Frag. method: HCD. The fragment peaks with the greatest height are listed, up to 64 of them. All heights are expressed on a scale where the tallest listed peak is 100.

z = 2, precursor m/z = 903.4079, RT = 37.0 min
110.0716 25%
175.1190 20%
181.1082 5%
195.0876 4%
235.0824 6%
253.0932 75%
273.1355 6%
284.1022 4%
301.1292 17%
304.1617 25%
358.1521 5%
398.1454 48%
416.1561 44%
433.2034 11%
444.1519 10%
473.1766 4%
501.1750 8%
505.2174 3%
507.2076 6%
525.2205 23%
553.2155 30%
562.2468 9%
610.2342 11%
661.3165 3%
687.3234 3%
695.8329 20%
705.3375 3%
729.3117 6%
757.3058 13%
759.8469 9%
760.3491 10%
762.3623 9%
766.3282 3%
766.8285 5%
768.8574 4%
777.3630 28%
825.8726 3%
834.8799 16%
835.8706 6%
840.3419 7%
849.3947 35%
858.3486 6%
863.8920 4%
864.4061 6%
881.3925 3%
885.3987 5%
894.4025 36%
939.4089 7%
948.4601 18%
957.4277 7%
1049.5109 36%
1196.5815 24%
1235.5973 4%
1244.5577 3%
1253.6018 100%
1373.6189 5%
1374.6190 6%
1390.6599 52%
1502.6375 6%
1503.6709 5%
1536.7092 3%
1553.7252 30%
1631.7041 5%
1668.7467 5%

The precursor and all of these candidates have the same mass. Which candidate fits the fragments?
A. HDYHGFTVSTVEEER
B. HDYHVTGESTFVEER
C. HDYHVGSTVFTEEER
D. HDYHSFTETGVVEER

It is A, HDYHGFTVSTVEEER. The b and y ion matches total 26 for A, 17 for B, 18 for C and 16 for D.

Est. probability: 99%
Assignments: y1 = 175.1190 | y2 = 304.1617 | y3 = 433.2034 | y4 = 562.2468 | y5 = 661.3165 | y6 = 762.3623 | y7 = 849.3947 | y8 = 948.4601 | y9 = 1049.5109 | y10 = 1196.5815 | y11 = 1253.6018 | y12 = 1390.6599 | y12(2+) = 695.8329 | y13 = 1553.7252 | y13(2+) = 777.3630 | y14 = 1668.7467 | y14(2+) = 834.8799 | b2 = 253.0932 | b3 = 416.1561 | b4 = 553.2155 | b5 = 610.2342 | b6 = 757.3058 | b7 = 858.3486 | b8 = 957.4277 | b12 = 1373.6189 | b14 = 1631.7041 | y11-18 = 1235.5973 | y12-17(2+) = 687.3234 | y13-17 = 1536.7092 | y13-17(2+) = 768.8574 | y14-18(2+) = 825.8726 | b2-18 = 235.0824 | b3-18 = 398.1454 | b7-18 = 840.3419 | b8-18 = 939.4089 | a4 = 525.2205 | a6 = 729.3117 | p-18(2+) = 894.4025 | internal HG = 195.0876 | internal YH-28 = 273.1355 | internal YH = 301.1292 | internal YHG = 358.1521 | internal DYHG = 473.1766 | internal YHGF = 505.2174 | imm H = 110.0716 | b12 M+1 = 1374.6190